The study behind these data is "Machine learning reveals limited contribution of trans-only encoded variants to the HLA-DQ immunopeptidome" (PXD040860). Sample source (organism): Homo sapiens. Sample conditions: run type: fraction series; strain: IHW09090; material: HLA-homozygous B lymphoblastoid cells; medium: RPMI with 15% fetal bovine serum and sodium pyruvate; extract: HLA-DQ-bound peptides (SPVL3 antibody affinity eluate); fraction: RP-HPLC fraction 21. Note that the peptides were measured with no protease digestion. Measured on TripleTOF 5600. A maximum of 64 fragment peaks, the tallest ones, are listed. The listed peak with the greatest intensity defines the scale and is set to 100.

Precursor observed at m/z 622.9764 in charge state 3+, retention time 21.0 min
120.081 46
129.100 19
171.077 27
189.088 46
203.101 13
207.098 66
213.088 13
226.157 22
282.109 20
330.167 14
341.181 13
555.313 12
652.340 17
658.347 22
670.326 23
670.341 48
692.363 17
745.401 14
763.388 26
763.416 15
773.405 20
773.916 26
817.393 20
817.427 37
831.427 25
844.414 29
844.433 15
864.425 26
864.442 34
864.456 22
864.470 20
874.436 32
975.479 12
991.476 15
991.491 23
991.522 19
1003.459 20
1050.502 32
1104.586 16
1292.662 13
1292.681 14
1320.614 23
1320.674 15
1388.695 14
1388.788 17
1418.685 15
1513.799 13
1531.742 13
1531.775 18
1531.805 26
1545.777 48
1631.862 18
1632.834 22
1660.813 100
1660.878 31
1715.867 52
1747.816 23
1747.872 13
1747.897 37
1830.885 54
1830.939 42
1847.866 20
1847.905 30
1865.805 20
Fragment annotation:
  207.10 y2 +ST
  692.36 y6
  763.39 y7 +A
  864.44 y8 +T
  1050.50 y10 +GE
  213.09 b2 +DP
  341.18 b3 +K
  670.34 b6 +SEL
  817.39 b7 +F
  874.44 b8 +G
  1003.46 b9 +E
  1418.69 b13
  1531.78 b14 +I
  1660.81 b15 +E
  1747.87 b16 +S
  189.09 y2-H2O
  975.48 y9-H2O
  1292.66 y12-H2O
  652.34 b6-H2O
  330.17 SEL internal
  555.31 PKSEL internal
  120.08 immonium F
Match: DPKSELFGETARSIEST
ID confidence: 0.99
Monoisotopic mass: 1865.9007 Da; Precursor mass error: +3.6 ppm; Matched intensity: 39%; Backbone bonds with an ion: 12 of 16; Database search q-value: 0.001; Protein's organism: Homo sapiens; Order not fixed by the main ion series: D1-P2, S4-L6, R12-S13